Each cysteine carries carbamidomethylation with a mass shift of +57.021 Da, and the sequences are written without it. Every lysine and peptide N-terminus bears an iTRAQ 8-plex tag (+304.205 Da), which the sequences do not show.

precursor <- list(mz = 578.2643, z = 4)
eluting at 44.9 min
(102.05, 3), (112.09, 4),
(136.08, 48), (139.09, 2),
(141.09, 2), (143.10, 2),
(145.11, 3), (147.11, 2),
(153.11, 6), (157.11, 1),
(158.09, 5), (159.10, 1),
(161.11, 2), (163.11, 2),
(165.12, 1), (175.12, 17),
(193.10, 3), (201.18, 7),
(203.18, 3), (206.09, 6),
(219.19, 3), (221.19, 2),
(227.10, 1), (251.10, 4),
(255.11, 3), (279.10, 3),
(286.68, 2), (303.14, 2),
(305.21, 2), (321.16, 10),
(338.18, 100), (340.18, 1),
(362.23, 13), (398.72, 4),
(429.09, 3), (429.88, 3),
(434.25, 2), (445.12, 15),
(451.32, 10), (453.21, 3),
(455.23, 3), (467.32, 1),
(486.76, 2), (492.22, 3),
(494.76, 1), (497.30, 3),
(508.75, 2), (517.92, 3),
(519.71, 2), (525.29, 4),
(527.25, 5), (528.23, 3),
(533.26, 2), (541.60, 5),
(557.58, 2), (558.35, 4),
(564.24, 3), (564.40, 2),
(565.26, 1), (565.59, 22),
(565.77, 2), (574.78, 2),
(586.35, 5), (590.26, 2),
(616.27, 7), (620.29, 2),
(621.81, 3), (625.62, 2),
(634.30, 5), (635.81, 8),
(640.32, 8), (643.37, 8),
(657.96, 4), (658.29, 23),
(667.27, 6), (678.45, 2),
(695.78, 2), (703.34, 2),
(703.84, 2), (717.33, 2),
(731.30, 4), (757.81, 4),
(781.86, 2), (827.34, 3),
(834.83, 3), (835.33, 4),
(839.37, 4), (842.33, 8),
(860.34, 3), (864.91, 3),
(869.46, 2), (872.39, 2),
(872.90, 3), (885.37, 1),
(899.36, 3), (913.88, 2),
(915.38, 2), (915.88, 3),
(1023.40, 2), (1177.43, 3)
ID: GYDRGYDRYEDYDYR, probability 0.99
Modified residues: only the fixed ones
Chemical formula: C95[13C]7H140N27[15N]O34
Monoisotopic mass: 2309.0292 Da
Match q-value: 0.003
Fragment matches: 338.18 -> y(2) | 136.08 -> Y immonium | 658.29 -> b(13)(3+) | 565.59 -> b(11)(3+) | 175.12 -> y(1) | 362.23 -> b(1) | 321.16 -> y(2)-NH3 | 635.81 -> b(8)-NH3(2+) | 640.32 -> b(3) | 842.33 -> y(6)-H2O | 616.27 -> y(4) | 158.09 -> y(1)-NH3 | 527.25 -> b(10)(3+) | 839.37 -> b(11)-NH3(2+) | 112.09 -> R-NH3 immonium | 398.72 -> b(4)(2+) | 251.10 -> internal YD-CO | 731.30 -> y(5) | 525.29 -> b(2) | 757.81 -> y(11)(2+) | 497.30 -> a(2) | 279.10 -> internal YD | 827.34 -> y(12)-NH3(2+) | 564.24 -> internal DRYE | 102.05 -> E immonium | 453.21 -> y(3) | 492.22 -> internal YDRG | 860.34 -> y(6) | 429.88 -> b(8)(3+) | 590.26 -> y(8)(2+) | 717.33 -> b(9)-NH3(2+) | 1023.40 -> y(7) | 508.75 -> b(6)(2+) | 305.21 -> whole tag | 781.86 -> b(10)-NH3(2+) | 557.58 -> y(12)(3+) | 157.11 -> y(1)-H2O

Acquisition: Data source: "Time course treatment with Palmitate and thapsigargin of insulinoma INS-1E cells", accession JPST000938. The biological material was derived from Rattus rattus. Rat INS-1E insulinoma cells were treated with palmitate or thapsigargin over a time course (0, 4, 16, 24 h) in biological duplicate, each set labelled with iTRAQ 8-plex. The study maps the beta-cell proteome response to lipotoxicity and ER stress. Conditions of this sample: material: INS-1E insulinoma cells; strain: INS-1E. Digestion: trypsin. Instrument = LTQ Orbitrap Velos; fragmentation = HCD.